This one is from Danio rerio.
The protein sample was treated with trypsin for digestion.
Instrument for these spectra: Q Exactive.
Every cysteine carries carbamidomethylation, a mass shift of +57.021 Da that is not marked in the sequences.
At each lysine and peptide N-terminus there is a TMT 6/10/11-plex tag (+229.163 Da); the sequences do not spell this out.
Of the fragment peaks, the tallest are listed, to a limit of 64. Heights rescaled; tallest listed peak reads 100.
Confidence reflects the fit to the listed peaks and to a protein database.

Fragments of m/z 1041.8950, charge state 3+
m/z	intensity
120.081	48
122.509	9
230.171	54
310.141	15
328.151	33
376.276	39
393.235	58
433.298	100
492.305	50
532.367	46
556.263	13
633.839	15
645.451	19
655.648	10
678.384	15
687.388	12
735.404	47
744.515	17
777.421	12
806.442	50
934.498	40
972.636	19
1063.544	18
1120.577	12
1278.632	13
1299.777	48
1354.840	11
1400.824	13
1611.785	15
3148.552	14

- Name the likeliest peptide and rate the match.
  YVWGAQEGGTFANITPTEIDVLVGK (almost certain, 99%)

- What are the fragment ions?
  120.081 [imm(F)]; 230.171 [tag ion]; 310.141 [internal PTE-H2O]; 328.151 [internal PTE]; 376.276 [y1+]; 393.235 [b1+]; 433.298 [y2+]; 492.305 [b2+]; 532.367 [y3+]; 556.263 [internal PTEID]; 645.451 [y4+]; 678.384 [b3+]; 735.404 [b4+]; 744.515 [y5+]; 806.442 [b5+]; 934.498 [b6+]; 972.636 [y7+]; 1063.544 [b7+]; 1278.632 [b10+]; 1299.777 [y10+]; 1400.824 [y11+]